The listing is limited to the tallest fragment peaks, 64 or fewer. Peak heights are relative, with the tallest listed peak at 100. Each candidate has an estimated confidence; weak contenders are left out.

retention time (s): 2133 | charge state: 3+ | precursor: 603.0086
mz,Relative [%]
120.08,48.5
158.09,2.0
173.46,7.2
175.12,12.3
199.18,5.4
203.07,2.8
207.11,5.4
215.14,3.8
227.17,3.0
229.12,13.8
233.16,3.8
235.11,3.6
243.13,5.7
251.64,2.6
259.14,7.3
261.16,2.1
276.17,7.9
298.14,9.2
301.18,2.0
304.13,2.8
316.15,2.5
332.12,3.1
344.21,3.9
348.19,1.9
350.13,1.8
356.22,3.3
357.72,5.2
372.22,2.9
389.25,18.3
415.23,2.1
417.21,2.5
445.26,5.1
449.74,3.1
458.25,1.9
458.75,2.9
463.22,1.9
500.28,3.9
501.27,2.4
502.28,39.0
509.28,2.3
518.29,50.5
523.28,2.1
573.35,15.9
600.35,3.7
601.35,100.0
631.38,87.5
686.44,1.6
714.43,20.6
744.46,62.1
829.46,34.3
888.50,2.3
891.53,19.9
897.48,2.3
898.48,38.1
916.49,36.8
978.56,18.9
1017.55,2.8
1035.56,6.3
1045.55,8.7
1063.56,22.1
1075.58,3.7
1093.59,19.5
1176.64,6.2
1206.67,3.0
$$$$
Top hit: (tmt)-NTGVLDSFLIEITR
P(correct): 99%
Modifications: a TMT 6/10/11-plex tag on the N-terminus | Formula: C78[13C]4H136N19[15N]O25 | Precursor mass error: -2.8 ppm | Intensity explained: 94% | Bond coverage: 13 of 13 | Protein match: 6-phosphogluconate dehydrogenase, decarboxylating (CTHT_0060270, G0SEZ8) | Position in protein: 261-274 | Measured neutral mass: 1806.004 Da | Peptide ends: one end was not made by the enzyme
Explained peaks:
Imm-F 120.08
y1-NH3+ 158.09
y1+ 175.12
internal-LI-CO 199.18
internal-DS 203.07
internal-SF-CO 207.11
internal-IT 215.14
internal-LI 227.17
internal-LD 229.12
internal-FL-CO 233.16
internal-SF 235.11
internal-IE 243.13
y2-NH3+ 259.14
internal-FL 261.16
y2+ 276.17
internal-LDS-H2O 298.14
internal-LDS 316.15
internal-DSF-H2O 332.12
b1+ 344.21
internal-SFL 348.19
internal-DSF 350.13
internal-LIE 356.22
y3-NH3+ 372.22
y3+ 389.25
b2+ 445.26
internal-LDSF 463.22
y4-H2O+ 500.28
b3+ 502.28
y4+ 518.29
a4+ 573.35
b4+ 601.35
y5+ 631.38
a5+ 686.44
b5+ 714.43
y6+ 744.46
b6+ 829.46
a7+ 888.50
y7+ 891.53
b7-H2O+ 898.48
b7+ 916.49
y8+ 978.56
a8+ 1035.56
b8-H2O+ 1045.55
b8+ 1063.56
y9-H2O+ 1075.58
y9+ 1093.59
b9+ 1176.64
y10+ 1206.67

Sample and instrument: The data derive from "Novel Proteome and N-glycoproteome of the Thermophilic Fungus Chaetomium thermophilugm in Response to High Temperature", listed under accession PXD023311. The biological source of the sample is Thermochaetoides thermophila. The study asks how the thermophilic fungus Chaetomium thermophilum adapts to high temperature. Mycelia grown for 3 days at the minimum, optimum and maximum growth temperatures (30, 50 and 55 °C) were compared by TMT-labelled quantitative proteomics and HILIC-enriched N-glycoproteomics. Digestion: trypsin. MS instrument: Q Exactive Plus | fragmentation: HCD.